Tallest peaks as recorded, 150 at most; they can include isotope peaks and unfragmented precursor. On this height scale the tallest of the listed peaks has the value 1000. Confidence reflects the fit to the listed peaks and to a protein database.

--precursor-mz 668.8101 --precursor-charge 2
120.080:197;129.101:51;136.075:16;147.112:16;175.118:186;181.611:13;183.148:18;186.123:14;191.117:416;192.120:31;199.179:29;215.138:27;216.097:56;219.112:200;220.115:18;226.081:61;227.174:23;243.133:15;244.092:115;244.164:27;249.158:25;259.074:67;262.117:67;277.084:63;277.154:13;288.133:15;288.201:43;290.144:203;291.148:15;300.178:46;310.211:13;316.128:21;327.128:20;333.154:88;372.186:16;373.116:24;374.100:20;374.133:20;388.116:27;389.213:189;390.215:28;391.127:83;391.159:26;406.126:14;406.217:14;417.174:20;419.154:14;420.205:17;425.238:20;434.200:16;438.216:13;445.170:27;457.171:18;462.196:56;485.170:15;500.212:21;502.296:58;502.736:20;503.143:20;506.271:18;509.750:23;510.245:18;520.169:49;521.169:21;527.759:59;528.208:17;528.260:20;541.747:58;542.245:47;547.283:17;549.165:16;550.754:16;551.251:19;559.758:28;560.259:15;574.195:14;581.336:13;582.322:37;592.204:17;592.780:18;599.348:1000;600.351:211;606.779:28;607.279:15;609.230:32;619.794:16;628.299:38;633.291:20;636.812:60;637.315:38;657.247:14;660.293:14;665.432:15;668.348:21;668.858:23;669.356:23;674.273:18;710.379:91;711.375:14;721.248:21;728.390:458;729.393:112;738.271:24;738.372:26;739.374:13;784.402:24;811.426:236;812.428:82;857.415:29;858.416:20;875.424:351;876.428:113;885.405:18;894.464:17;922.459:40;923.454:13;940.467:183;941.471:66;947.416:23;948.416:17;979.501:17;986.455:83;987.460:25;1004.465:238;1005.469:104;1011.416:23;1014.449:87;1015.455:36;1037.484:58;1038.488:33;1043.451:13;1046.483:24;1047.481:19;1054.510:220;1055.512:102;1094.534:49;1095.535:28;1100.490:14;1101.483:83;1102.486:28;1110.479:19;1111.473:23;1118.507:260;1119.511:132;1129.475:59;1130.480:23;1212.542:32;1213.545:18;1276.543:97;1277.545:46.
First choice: AFNEM[Oxidation]Q[Deamidated]PIVDR - near certain
Mods: oxidation on M5 and deamidation on Q6; Calculated mass: 1335.6129 Da; Precursor mass error: -5.4 ppm; Matched intensity: 80%; Bonds covered: 10 of 10; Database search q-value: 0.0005; Residues the ladder does not order: none
Fragment assignments:
120.080 imm F
175.118 y1
191.117 a2
192.120 a2 isotope
216.097 internal-NE-CO
219.112 b2
220.115 b2 isotope
226.081 internal-NE-H2O
244.092 internal-NE
259.074 internal-EM[Oxidation]-H2O
262.117 internal-FN
277.084 internal-EM[Oxidation]
290.144 y2
291.148 y2 isotope
300.178 y5²⁺
310.211 internal-PIV
316.128 b3-NH3
333.154 b3
372.186 y3-NH3
373.116 internal-NEM[Oxidation]-H2O
374.133 internal-M[Oxidation]Q[Deamidated]P
388.116 internal-EM[Oxidation]Q[Deamidated]-H2O
389.213 y3
390.215 y3 isotope
391.127 internal-NEM[Oxidation]
391.159 internal-FNE
406.126 internal-EM[Oxidation]Q[Deamidated]
406.217 y7-CH4SO²⁺
425.238 internal-PIVD
434.200 a4
438.216 y7²⁺
445.170 b4-NH3
462.196 b4
502.296 y4
502.736 y8²⁺
520.169 internal-NEM[Oxidation]Q[Deamidated]
521.169 internal-NEM[Oxidation]Q[Deamidated] isotope
527.759 y9-CH4SO²⁺
528.260 y9-CH4SO²⁺ isotope
550.754 y9-H2O²⁺
551.251 y9-H2O²⁺ isotope
559.758 y9²⁺
560.259 y9²⁺ isotope
581.336 y5-H2O
582.322 y5-NH3
592.204 b5-NH3
599.348 y5
600.351 y5 isotope
609.230 b5
633.291 y10²⁺
636.812 precursor-CH4SO²⁺
637.315 precursor-CH4SO²⁺ isotope
660.293 precursor-NH3²⁺
674.273 b6-CH4SO
710.379 y6-H2O
721.248 b6-NH3
728.390 y6
729.393 y6 isotope
738.271 b6
811.426 y7-CH4SO
812.428 y7-CH4SO isotope
857.415 y7-H2O
858.416 y7-H2O isotope
875.424 y7
876.428 y7 isotope
940.467 y8-CH4SO
941.471 y8-CH4SO isotope
986.455 y8-H2O
987.460 y8-H2O isotope
1004.465 y8
1005.469 y8 isotope
1054.510 y9-CH4SO
1055.512 y9-CH4SO isotope
1100.490 y9-H2O
1101.483 y9-NH3
1102.486 y9-NH3 isotope
1118.507 y9
1119.511 y9 isotope

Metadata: Protease used: trypsin. Fragmentation: HCD; instrument: Orbitrap Fusion Lumos.